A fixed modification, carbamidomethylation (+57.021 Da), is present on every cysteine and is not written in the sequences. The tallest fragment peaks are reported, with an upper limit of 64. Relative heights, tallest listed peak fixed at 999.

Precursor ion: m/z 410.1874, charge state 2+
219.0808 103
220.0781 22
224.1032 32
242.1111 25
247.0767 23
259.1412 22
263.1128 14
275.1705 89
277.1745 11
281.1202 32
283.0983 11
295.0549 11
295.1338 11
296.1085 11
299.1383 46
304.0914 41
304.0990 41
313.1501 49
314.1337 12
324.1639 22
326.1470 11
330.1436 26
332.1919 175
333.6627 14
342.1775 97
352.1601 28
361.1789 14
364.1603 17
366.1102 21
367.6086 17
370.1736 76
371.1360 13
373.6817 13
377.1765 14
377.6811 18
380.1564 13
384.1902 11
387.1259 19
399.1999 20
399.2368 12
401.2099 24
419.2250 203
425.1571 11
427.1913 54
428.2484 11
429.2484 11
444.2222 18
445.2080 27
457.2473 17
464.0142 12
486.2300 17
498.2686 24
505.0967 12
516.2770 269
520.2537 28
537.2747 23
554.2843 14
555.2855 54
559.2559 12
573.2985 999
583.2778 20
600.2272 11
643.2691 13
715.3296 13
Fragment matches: y3 = 275.1705, y4 = 332.1919, y5 = 419.2250, y6 = 516.2770, y7 = 573.2985, b2 = 247.0767, b3 = 304.0990, y5-H2O = 401.2099, y6-H2O = 498.2686, y7-H2O = 555.2855, a2 = 219.0808, internal-GPS-H2O = 224.1032, internal-GPS = 242.1111, internal-PSGA = 313.1501, internal-PSGAG = 370.1736
Assignment: DMGPSGAGK - 99%
Modified residues: none
Precursor mass error: +1.2 ppm
Explained intensity: 69%
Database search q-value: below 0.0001
Protein match: Large ribosomal subunit assembly factor BipA (bipA, A0A0H3C6J8)
Protein positions: 435-443
Organism: Caulobacter vibrioides
Precursor neutral mass: 818.360 Da
Order taken from the database: D1-M2, A7-K9

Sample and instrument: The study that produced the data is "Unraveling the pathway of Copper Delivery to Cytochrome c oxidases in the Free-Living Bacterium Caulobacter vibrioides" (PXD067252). The sample is from Caulobacter vibrioides NA1000. Recorded for this sample: strain: NA1000; material: whole cells. Digestion of the proteins employed trypsin. What were the spectra measured on? timsTOF Pro.